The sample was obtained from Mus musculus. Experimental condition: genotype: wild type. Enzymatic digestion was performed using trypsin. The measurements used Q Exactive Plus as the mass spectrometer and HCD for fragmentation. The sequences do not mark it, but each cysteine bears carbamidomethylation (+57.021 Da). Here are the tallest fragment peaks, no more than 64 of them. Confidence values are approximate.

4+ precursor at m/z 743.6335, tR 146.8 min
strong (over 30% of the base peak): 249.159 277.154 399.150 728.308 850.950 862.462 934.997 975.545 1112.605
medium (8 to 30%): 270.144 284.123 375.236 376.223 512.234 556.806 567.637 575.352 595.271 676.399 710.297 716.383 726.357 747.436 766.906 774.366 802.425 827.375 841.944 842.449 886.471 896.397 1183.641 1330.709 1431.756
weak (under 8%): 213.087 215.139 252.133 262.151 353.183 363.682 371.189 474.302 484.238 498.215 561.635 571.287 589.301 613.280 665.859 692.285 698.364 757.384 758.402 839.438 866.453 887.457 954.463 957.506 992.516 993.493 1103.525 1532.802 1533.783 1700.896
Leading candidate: IYVPADDLTDPAPATTFAHLDATTVLSR
Assignment confidence: 0.99
PTMs: none | Mass error: +2.5 ppm | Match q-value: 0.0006 | Protein: ATP synthase F(1) complex catalytic subunit beta, mitochondrial (Atp5f1b, P56480) | Location: 360-387 | Organism: Mus musculus | Neutral mass: 2970.505 Da | Termini: one end was not made by the enzyme | Order taken from the database: I1-Y2, P4-D7, S27-R28
Ion assignments: 262.151 -> y(2) +SR | 375.236 -> y(3) +L | 474.302 -> y(4) +V | 575.352 -> y(5) +T | 676.399 -> y(6) +T | 747.436 -> y(7) +A | 862.462 -> y(8) +D | 975.545 -> y(9) +L | 1112.605 -> y(10) +H | 556.806 -> y(10)++ | 1183.641 -> y(11) +A | 1330.709 -> y(12) +F | 665.859 -> y(12)++ | 1431.756 -> y(13) +T | 716.383 -> y(13)++ | 1532.802 -> y(14) +T | 766.906 -> y(14)++ | 802.425 -> y(15)++ +A | 1700.896 -> y(16) +P | 850.950 -> y(16)++ | 567.637 -> y(16)+++ | 886.471 -> y(17)++ +A | 934.997 -> y(18)++ +P | 992.516 -> y(19)++ +D | 277.154 -> b(2) +IY | 376.223 -> b(3) +V | 774.366 -> b(7) | 887.457 -> b(8) +L | 1103.525 -> b(10) +TD | 841.944 -> y(16)-H2O++ | 249.159 -> a(2) | 213.087 -> DP internal | 215.139 -> LT internal | 252.133 -> PAT-H2O internal | 270.144 -> PAT internal | 284.123 -> PAD internal | 371.189 -> PATT internal | 399.150 -> PADD internal | 512.234 -> PADDL internal | 589.301 -> PATTFA internal | 613.280 -> PADDLT internal | 842.449 -> y(16)-H2O++ isotope